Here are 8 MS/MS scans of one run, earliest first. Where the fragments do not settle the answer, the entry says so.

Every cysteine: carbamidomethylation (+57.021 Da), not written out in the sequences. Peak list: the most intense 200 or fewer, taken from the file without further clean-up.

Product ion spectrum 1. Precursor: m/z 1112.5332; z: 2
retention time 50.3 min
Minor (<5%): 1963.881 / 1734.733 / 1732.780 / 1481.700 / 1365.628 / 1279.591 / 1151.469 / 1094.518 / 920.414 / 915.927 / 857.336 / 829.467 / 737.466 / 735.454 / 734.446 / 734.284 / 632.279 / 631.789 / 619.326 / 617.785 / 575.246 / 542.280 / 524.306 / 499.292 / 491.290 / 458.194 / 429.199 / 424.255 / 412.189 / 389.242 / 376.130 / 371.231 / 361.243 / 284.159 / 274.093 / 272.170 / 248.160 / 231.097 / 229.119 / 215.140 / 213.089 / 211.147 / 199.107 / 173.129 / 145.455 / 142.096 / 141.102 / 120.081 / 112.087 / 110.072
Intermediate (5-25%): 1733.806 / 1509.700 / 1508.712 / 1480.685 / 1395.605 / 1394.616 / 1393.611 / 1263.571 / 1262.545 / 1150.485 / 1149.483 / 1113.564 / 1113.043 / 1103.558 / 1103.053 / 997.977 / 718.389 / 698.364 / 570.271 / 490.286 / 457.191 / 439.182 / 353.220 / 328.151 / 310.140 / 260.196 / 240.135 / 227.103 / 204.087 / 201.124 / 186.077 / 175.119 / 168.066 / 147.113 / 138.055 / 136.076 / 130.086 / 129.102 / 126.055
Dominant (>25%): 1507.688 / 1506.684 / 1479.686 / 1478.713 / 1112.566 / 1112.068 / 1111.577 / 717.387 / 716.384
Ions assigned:
ion	m/z
y1 +K	147.113
y2 +L	260.196
y3 +E	389.242
y4 +T	490.286
y5 +E	619.326
y6 +P	716.384
y7 +I	829.467
b2 +VE	229.119
b7	920.414
b9 +ND	1149.483
b9^2	575.246
b10 +L	1262.545
b10^2	631.789
b11 +M	1393.611
b12 +I	1506.684
b14 +PE	1732.780
y1-H2O	129.102
y1-NH3	130.086
y3-H2O	371.231
y6-H2O	698.364
a2	201.124
internal PET-H2O	310.140
internal PET	328.151
internal PETE	457.191
immonium R-NH3	112.087
immonium Y	136.076
internal PETE isotope	458.194
y4 isotope	491.290
y6 isotope	717.387
y6 2nd isotope	718.389
b9 isotope	1150.485
b11 isotope	1394.616
b12 isotope	1507.688
Best hit: VEYQEDRNDLMIPETELK picked at isotope +2 (99%)
Calculated monoisotopic mass: 2221.0573 Da
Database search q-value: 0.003

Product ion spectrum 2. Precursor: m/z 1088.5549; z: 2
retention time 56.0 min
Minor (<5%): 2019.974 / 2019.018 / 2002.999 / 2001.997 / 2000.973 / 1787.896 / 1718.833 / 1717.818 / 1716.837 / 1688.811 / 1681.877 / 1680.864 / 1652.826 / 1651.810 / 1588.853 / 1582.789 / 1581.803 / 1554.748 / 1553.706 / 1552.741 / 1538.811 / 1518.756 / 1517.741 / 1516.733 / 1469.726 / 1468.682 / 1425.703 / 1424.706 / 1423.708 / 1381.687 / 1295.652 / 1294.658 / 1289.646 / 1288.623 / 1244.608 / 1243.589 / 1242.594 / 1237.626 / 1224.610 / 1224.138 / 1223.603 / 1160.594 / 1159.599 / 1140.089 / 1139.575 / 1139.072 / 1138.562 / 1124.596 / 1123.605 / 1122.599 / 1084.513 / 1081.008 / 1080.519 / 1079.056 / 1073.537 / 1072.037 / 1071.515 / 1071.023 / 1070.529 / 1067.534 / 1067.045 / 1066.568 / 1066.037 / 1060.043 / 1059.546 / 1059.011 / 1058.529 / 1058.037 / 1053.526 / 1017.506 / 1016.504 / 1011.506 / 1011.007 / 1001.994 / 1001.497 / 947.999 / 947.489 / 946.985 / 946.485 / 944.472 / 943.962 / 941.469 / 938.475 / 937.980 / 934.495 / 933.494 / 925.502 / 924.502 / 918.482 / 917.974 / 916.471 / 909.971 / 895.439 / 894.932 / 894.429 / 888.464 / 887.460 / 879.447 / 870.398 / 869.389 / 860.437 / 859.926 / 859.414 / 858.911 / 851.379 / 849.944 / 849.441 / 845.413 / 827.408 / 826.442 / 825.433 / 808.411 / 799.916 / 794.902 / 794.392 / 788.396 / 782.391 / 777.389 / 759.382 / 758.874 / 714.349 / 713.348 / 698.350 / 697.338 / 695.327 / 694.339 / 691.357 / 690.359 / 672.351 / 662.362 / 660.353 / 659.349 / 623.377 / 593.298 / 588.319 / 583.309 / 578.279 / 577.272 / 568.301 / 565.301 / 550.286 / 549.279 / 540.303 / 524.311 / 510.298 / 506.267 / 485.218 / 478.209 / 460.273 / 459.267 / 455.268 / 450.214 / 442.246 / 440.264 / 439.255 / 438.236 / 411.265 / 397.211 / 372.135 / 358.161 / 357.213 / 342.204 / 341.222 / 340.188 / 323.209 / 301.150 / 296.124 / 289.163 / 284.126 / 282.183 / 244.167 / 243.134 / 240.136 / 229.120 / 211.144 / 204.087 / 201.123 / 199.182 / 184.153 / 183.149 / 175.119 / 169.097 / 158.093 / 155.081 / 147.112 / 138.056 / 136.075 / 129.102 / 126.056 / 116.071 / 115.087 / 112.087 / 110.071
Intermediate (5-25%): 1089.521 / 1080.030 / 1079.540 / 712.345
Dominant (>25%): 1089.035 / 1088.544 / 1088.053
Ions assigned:
ion	m/z
y1 +K	147.112
y2 +P	244.167
y3 +P	341.222
y4 +N	455.268
y6 +PC	712.345
y7 +L	825.433
y8 +V	924.502
y10 +PT	1122.599
y11 +D	1237.626
y12 +G	1294.658
y13 +E	1423.708
y14 +E	1552.741
y15 +V	1651.810
b3 +IAP	282.183
b5 +LE	524.311
b6 +V	623.377
b9 +EEG	938.475
b10 +D	1053.526
y1-H2O	129.102
y3-H2O	323.209
y4-NH3	438.236
y6-NH3	695.327
y7-NH3	808.411
precursor-H2O^2	1079.056
precursor-NH3^2	1079.540
internal PLE	340.188
internal LEV	342.204
internal EVE	358.161
internal PCN	372.135
internal PTVL	411.265
internal PLEV	439.255
internal LPCN	485.218
internal PLEVE	568.301
y6 isotope	713.348
y6 2nd isotope	714.349
y7 isotope	826.442
y8 isotope	925.502
y10 isotope	1123.605
y12 isotope	1295.652
y13 isotope	1424.706
y13 2nd isotope	1425.703
y15 isotope	1652.826
Best hit: IAPLEVEEGDPTVLPCNPPK picked at isotope +1 (99%)
Calculated monoisotopic mass: 2174.0929 Da
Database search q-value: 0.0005

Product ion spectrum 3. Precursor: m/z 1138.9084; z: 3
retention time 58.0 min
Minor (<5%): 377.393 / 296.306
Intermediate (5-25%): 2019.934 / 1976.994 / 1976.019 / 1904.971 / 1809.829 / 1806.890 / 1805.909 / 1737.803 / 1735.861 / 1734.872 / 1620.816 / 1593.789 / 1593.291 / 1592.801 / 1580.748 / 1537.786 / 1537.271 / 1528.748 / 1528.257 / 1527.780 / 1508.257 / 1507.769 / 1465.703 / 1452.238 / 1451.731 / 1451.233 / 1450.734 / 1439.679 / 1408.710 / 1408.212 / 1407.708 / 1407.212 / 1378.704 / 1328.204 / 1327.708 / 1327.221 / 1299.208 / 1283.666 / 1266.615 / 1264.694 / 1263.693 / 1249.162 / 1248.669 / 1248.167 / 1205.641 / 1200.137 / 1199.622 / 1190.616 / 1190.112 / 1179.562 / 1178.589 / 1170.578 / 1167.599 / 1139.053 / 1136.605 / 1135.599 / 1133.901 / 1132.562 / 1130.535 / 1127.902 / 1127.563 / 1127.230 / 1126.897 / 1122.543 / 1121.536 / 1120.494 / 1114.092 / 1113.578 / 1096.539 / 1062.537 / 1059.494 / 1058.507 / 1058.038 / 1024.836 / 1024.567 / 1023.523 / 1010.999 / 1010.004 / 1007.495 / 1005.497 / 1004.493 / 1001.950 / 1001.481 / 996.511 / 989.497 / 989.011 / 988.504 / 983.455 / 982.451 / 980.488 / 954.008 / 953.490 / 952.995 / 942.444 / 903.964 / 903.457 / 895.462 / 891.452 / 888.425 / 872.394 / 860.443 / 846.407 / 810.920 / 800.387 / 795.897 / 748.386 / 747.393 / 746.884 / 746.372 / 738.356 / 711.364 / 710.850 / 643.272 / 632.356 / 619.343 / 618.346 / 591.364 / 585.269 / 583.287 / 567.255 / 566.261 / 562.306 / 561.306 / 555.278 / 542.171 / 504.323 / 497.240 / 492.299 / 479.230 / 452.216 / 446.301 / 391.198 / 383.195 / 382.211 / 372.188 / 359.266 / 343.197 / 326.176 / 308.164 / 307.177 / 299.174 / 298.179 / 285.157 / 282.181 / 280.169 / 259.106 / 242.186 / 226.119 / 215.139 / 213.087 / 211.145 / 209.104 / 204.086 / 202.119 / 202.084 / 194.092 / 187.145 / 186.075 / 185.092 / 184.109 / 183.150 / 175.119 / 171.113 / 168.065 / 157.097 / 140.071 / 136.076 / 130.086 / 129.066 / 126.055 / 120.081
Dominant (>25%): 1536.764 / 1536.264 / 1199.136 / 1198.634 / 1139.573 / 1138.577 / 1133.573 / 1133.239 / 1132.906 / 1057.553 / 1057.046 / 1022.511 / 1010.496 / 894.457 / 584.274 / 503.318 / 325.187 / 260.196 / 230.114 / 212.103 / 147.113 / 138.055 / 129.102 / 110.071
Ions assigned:
ion	m/z
y1 +K	147.113
y2 +L	260.196
y3 +V	359.266
y4 +S	446.301
y5 +G	503.318
y6 +D	618.346
y7 +E	747.393
y8 +F	894.457
y9 +Q	1022.511
y10 +L	1135.599
y11 +K	1263.693
y11^2	632.356
y12 +D	1378.704
y14 +NQ	1620.816
y14^2	810.920
y15 +N	1734.872
y16 +A	1805.909
y16^2	903.457
y17 +V	1904.971
y17^2	952.995
y18 +A	1976.019
y18^2	988.504
y19^2 +H	1057.046
y20^2 +I	1113.578
y22^2 +GL	1198.634
y23^2 +V	1248.167
y25^2 +GT	1327.221
y26^2 +C	1407.212
y27^2 +S	1450.734
y28^2 +N	1507.769
y29^2 +G	1536.264
y30^2 +I	1592.801
b2 +QT	230.114
b3 +I	343.197
y1-H2O	129.102
y1-NH3	130.086
y2-H2O	242.186
y4-NH3^2	215.139
y9-H2O	1004.493
y9-NH3	1005.497
y22-NH3^2	1190.112
b2-H2O	212.103
b2-NH3	213.087
b3-H2O	325.187
b3-NH3	326.176
b4-H2O	382.211
b4-NH3	383.195
b5-NH3	497.240
b6-H2O	583.287
b6-NH3	584.274
b14-H2O^2	710.850
b15-H2O^2	746.372
b16-H2O^2	795.897
b20-NH3^2	1010.004
a2	202.119
precursor-H2O^3	1132.562
precursor-NH3^3	1132.906
precursor^3	1138.577
internal VG	157.097
internal IG	171.113
internal NS	202.084
internal HA	209.104
internal GNS	259.106
internal IGN	285.157
internal QDK	372.188
immonium H	110.071
immonium F	120.081
y5 isotope	504.323
y8 isotope	895.462
y16^2 isotope	903.964
y17^2 isotope	953.490
y18^2 isotope	989.011
y9 isotope	1023.523
y19^2 isotope	1057.553
precursor-NH3^3 isotope	1133.239
precursor-NH3^3 2nd isotope	1133.573
precursor-NH3^3 3rd isotope	1133.901
y10 isotope	1136.605
y22-NH3^2 isotope	1190.616
y22^2 isotope	1199.136
y23^2 isotope	1248.669
y23^2 2nd isotope	1249.162
y11 isotope	1264.694
y26^2 isotope	1407.708
y26^2 2nd isotope	1408.212
y26^2 3rd isotope	1408.710
y27^2 isotope	1451.233
y27^2 2nd isotope	1451.731
y27^2 3rd isotope	1452.238
y29^2 isotope	1536.764
y29^2 2nd isotope	1537.271
y30^2 isotope	1593.291
y30^2 2nd isotope	1593.789
y15 isotope	1735.861
Best hit: QTIGNSCGTVGLIHAVANNQDKLQFEDGSVLK picked at isotope +1 (99%)
Calculated monoisotopic mass: 3412.7045 Da
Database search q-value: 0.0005

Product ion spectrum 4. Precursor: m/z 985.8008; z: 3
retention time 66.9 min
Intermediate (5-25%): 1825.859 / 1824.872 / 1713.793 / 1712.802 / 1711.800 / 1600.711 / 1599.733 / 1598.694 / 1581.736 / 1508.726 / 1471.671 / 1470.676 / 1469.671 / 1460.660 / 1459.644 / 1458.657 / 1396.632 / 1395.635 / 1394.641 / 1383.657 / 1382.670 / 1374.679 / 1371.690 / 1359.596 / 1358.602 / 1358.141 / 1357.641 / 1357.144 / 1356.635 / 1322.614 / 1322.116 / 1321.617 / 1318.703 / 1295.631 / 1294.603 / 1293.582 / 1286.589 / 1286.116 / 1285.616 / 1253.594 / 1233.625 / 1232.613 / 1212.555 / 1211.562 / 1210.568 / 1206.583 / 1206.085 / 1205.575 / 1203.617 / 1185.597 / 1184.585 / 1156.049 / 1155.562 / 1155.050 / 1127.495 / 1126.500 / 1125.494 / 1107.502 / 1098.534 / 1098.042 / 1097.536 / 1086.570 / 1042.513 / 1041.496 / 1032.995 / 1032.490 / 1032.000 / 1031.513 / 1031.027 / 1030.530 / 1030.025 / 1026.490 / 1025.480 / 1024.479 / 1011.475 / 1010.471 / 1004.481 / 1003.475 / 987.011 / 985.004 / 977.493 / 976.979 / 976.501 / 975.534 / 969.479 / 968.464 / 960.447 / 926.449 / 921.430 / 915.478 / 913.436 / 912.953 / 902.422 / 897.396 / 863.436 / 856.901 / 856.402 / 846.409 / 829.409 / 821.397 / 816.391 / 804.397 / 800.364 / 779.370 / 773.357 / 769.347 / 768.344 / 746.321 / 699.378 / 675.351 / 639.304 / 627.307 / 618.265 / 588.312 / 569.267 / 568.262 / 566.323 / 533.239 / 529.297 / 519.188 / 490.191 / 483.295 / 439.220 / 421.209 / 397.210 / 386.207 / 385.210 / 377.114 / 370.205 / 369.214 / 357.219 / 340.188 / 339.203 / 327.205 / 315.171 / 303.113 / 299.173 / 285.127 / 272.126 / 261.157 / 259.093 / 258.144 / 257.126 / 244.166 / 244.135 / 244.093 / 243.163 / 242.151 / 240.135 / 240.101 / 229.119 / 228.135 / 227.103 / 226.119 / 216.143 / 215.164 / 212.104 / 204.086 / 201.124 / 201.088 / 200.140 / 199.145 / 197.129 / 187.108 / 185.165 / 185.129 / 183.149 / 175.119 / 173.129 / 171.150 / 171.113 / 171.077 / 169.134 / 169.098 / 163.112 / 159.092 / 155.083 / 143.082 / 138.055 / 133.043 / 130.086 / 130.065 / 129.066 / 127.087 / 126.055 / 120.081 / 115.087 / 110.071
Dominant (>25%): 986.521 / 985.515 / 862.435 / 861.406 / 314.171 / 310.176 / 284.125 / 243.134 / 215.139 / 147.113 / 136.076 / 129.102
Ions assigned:
ion	m/z
y1 +K	147.113
y2 +Y	310.176
y3 +E	439.220
y4 +E	568.262
y5 +A	639.304
y6 +E	768.344
y7 +E	897.396
y8 +L	1010.471
y9 +D	1125.494
y10 +K	1253.594
y10^2	627.307
y12 +SE	1469.671
y13 +E	1598.694
y14 +L	1711.800
y14^2	856.402
y15 +I	1824.872
y15^2	912.953
y16^2 +Q	976.979
y18^2 +LQ	1097.536
y19^2 +D	1155.050
y20^2 +T	1205.575
y21^2 +C	1285.616
y23^2 +AA	1356.635
b2 +LE	243.134
b3 +A	314.171
b4 +A	385.210
y1-H2O	129.102
y1-NH3	130.086
y3-H2O	421.209
y9-H2O	1107.502
y16-NH3^2	968.464
y17-H2O^2	1032.000
y17-NH3^2	1032.490
b24-H2O^2	1395.635
a2	215.139
internal AA-CO	115.087
internal AA	143.082
internal EA	201.088
internal DL-CO	201.124
internal DL	229.119
internal EK-H2O	240.135
internal LQ	242.151
internal QQ	257.126
internal EK	258.144
internal EE	259.093
internal EAA	272.126
internal AAC	303.113
internal CTD	377.114
internal LQQI	483.295
immonium C(cam)	133.043
immonium Y	136.076
a2 isotope	216.143
b2 isotope	244.135
y4 isotope	569.267
y6 isotope	769.347
y14^2 isotope	856.901
y8 isotope	1011.475
y17-NH3^2 isotope	1032.995
y18^2 isotope	1098.042
y18^2 2nd isotope	1098.534
y9 isotope	1126.500
y9 2nd isotope	1127.495
y20^2 isotope	1206.085
y20^2 2nd isotope	1206.583
y21^2 isotope	1286.116
y23^2 isotope	1357.144
y23^2 2nd isotope	1357.641
y23^2 3rd isotope	1358.141
y12 isotope	1470.676
y12 2nd isotope	1471.671
y14 isotope	1712.802
y14 2nd isotope	1713.793
Best hit: LEAACTDLQQILESEKDLEEAEEYK picked at isotope +1 (99%)
Calculated monoisotopic mass: 2953.3750 Da
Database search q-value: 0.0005

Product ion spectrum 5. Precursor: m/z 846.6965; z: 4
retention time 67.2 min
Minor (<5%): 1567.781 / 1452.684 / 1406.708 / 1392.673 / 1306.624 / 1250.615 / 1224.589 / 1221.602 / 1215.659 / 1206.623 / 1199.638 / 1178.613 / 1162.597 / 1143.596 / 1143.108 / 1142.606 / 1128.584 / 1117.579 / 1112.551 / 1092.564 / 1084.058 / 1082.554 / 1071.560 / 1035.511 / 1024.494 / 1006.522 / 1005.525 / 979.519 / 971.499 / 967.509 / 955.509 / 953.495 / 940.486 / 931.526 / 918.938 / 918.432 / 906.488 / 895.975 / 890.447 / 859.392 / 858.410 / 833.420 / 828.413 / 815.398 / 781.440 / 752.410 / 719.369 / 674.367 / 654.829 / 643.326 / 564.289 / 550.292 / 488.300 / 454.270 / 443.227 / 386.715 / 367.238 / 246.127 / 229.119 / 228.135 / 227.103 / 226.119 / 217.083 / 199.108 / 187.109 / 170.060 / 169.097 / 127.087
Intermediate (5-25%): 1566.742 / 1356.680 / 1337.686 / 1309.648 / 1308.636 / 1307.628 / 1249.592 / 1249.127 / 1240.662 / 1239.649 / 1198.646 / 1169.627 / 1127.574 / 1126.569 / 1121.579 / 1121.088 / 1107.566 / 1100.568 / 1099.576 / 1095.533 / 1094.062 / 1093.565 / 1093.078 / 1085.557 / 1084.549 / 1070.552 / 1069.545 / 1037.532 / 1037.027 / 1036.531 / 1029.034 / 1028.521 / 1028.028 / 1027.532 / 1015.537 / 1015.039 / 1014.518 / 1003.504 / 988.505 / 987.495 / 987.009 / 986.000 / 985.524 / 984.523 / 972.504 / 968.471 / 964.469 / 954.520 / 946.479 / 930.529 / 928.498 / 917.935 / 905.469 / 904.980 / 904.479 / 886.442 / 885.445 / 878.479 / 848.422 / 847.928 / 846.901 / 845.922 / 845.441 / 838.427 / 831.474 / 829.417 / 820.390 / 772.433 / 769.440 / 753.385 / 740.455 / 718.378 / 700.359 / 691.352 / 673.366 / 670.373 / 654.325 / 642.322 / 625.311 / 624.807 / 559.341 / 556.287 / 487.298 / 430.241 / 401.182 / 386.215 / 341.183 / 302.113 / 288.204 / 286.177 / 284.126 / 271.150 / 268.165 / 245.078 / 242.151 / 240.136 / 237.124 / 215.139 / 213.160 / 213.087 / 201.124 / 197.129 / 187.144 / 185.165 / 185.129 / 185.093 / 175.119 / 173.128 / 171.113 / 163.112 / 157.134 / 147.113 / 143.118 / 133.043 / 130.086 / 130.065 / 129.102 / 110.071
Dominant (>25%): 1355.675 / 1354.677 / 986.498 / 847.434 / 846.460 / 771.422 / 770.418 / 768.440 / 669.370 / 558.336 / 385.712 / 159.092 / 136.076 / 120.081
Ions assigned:
ion	m/z
y1 +K	147.113
y4 +PSR	487.298
y5 +A	558.336
y6 +D	673.366
y7 +P	770.418
y7^2	385.712
y8 +D	885.445
y8^2	443.227
y9 +T	986.498
y10 +L	1099.576
y10^2	550.292
y11 +V	1198.646
y18^2	1015.039
y24^3	905.469
b2 +NR	271.150
b5 +PTS	556.287
b6 +I	669.370
b7 +V	768.440
b8 +W	954.520
b9 +D	1069.545
b10 +G	1126.569
b11 +L	1239.649
b12 +D	1354.677
b14 +PD	1566.742
b16^2 +KL	904.479
b17^2 +Y	986.000
b18^2 +T	1036.531
b18^3	691.352
b19^2 +L	1093.078
b20^2 +V	1142.606
b28^3	1027.532
y1-H2O	129.102
y1-NH3	130.086
y7-H2O	752.410
y7-NH3	753.385
y9-H2O	968.471
y10-NH3	1082.554
y22-NH3^2	1206.623
b19-H2O^2	1084.058
b19-NH3^2	1084.549
internal GL-CO	143.118
internal AP	169.097
internal GL	171.113
internal SI-CO	173.128
internal PS	185.093
internal IV-CO	185.165
internal TL-CO	187.144
internal TL-H2O	197.129
internal PT	199.108
internal SI	201.124
internal DP	213.087
internal IV	213.160
internal TL	215.139
internal TD	217.083
internal LD	229.119
internal PDA	284.126
internal WD	302.113
internal PDK	341.183
internal VWD	401.182
internal PDKL	454.270
internal PDKLYT	718.378
immonium Y	136.076
immonium W	159.092
y7^2 isotope	386.215
y7^2 2nd isotope	386.715
y4 isotope	488.300
y5 isotope	559.341
b6 isotope	670.373
y6 isotope	674.367
b7 isotope	769.440
y7 isotope	771.422
y8 isotope	886.442
b16^2 isotope	904.980
y9 isotope	987.495
y9 2nd isotope	988.505
y18^2 isotope	1015.537
b18^2 isotope	1037.027
b18^2 2nd isotope	1037.532
b9 isotope	1070.552
b9 2nd isotope	1071.560
b10 isotope	1127.574
b10 2nd isotope	1128.584
b20^2 isotope	1143.108
b11 isotope	1240.662
b12 isotope	1355.675
b12 2nd isotope	1356.680
Best hit: NRPTSIVWDGLDPDKLYTLVLTDPDAPSRK picked at isotope +1 (99%)
Calculated monoisotopic mass: 3381.7569 Da
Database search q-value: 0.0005

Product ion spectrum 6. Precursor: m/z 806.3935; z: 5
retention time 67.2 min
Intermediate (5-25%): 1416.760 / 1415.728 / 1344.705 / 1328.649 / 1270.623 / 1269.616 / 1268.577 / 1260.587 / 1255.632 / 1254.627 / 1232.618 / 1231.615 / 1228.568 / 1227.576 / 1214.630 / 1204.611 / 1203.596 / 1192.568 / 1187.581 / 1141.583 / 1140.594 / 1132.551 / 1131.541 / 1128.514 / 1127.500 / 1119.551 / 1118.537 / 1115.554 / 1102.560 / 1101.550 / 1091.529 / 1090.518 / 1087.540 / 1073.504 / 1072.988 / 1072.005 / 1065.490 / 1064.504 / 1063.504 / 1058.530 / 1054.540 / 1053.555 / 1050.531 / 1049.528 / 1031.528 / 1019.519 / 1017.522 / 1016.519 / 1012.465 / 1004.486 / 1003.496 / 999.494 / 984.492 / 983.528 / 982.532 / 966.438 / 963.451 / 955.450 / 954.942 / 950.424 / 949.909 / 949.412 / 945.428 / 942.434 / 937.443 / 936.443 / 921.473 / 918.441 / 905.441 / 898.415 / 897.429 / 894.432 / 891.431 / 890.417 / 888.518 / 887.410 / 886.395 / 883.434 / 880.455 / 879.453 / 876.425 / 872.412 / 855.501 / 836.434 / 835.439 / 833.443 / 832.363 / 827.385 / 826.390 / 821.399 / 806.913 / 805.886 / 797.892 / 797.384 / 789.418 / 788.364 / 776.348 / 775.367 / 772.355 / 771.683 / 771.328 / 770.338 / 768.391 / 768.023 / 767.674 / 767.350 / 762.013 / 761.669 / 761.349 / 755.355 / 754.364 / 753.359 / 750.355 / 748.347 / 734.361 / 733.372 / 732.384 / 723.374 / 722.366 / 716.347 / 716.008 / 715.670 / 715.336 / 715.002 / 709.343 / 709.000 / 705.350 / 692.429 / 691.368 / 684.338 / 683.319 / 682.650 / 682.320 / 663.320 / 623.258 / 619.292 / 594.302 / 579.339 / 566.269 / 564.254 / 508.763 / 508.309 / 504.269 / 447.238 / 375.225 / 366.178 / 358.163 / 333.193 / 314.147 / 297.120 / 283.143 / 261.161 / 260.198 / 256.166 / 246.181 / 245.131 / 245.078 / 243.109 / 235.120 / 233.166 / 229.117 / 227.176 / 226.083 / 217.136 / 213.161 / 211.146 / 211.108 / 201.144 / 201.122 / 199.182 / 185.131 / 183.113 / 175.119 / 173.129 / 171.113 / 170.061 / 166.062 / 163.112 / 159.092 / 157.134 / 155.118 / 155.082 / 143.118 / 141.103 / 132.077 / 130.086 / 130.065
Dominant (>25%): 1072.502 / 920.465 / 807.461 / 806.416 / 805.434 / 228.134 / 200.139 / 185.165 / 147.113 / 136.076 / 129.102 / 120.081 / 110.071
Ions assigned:
ion	m/z
y1 +K	147.113
y2 +V	246.181
y3 +E	375.225
y4 +E	504.269
y5 +D	619.292
y6 +L	732.384
y7 +F	879.453
y8 +H	1016.519
y8^2	508.763
y9 +N(deam)	1131.541
y9^2	566.269
y10 +E	1260.587
y14^2	898.415
y15^2 +L	954.942
y17^2 +PH	1072.005
y17^3	715.002
y18^3 +D	753.359
b2 +NL	228.134
b27^3	1004.486
y1-H2O	129.102
y1-NH3	130.086
y8-NH3	999.494
y17-NH3^2	1063.504
b2-NH3	211.108
b22-H2O^2	1187.581
a2	200.139
internal NQA	314.147
internal LEN(deam)	358.163
internal DLH	366.178
internal PHLCDF	770.338
immonium H	110.071
immonium F	120.081
a2 isotope	201.144
y17^3 isotope	715.336
y17^3 2nd isotope	715.670
y17^3 3rd isotope	716.008
y7 isotope	880.455
y15^2 isotope	955.450
y8 isotope	1017.522
y17^2 isotope	1072.502
y9 isotope	1132.551
Best hit: NLNQALLDLHALGSAHTDPHLCDFLEN(deam)HFLDEEVK picked at isotope +1 (85%); else anything else (15%)
Calculated monoisotopic mass: 4025.9218 Da

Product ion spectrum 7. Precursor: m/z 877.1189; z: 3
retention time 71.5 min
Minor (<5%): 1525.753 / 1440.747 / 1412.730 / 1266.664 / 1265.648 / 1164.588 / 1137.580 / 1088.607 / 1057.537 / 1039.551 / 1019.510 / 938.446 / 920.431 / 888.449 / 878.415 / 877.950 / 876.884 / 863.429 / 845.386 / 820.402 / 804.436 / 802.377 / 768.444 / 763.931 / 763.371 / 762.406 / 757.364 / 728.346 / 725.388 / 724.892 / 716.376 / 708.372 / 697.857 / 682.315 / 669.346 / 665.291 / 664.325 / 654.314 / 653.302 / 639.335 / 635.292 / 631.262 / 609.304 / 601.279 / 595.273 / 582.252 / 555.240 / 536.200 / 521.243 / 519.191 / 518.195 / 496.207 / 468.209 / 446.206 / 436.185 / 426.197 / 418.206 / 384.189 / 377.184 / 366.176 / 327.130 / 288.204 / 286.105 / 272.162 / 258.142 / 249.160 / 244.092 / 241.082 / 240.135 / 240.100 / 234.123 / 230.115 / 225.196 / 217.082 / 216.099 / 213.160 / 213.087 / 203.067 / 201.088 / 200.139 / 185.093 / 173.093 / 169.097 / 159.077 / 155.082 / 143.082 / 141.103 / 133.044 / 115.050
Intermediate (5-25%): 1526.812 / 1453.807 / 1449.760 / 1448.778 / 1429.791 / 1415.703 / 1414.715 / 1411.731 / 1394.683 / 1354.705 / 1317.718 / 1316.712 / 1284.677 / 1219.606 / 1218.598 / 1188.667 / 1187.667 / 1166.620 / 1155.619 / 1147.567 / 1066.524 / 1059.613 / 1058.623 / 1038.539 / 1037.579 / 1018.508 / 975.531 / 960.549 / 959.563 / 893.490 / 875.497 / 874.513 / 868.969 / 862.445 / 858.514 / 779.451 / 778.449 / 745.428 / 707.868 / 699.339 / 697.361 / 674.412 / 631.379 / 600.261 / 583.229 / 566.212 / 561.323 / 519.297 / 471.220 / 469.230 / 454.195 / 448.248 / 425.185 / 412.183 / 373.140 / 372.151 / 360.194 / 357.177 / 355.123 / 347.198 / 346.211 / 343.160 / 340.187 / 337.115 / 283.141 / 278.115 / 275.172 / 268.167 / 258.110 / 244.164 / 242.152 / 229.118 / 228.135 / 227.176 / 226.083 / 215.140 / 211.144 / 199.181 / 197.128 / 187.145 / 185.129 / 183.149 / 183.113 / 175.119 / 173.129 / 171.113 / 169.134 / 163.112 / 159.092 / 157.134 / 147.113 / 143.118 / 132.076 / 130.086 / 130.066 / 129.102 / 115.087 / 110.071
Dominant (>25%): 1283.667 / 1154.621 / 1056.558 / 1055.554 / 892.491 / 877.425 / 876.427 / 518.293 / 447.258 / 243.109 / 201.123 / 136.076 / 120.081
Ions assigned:
ion	m/z
y1 +K	147.113
y3 +AE	347.198
y4 +T	448.248
y5 +L	561.323
y6 +L	674.412
y8 +SI	874.513
y9 +Y	1037.579
y10 +E	1166.620
y13 +PGQ	1448.778
y13^2	724.892
b2 +DS	203.067
b9	938.446
y1-H2O	129.102
y1-NH3	130.086
y2-H2O	258.142
y2-NH3^2	130.066
y5-H2O^2	272.162
y11-NH3^2	639.335
y13-NH3^2	716.376
y21-NH3^2	1154.621
b3-H2O	286.105
b4-H2O	373.140
b5-H2O	536.200
b8-H2O	863.429
b9-H2O	920.431
immonium Y	136.076
y13^2 isotope	725.388
Best hit: DSTSYILTGLEPGQEYSILLTAEK picked at isotope +1 (80%); else anything else (20%)

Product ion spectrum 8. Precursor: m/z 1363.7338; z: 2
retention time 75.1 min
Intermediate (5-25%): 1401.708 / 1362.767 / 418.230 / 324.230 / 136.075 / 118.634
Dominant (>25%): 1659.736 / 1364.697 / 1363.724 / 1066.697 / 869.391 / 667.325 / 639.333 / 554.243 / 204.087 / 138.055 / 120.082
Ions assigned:
ion	m/z
y4	418.230
y10	1066.697
b5	554.243
b6 +I	667.325
b8 +SD	869.391
b15	1659.736
a6	639.333
internal PLL	324.230
immonium F	120.082
Best hit: AVMDHISDSFLETNVPLLVLIEAAK picked at isotope +1 (60%); else anything else (40%)

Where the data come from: The analysed material came from Oryctolagus cuniculus. Digested with trypsin. Acquisition instrument: Orbitrap Exploris 240.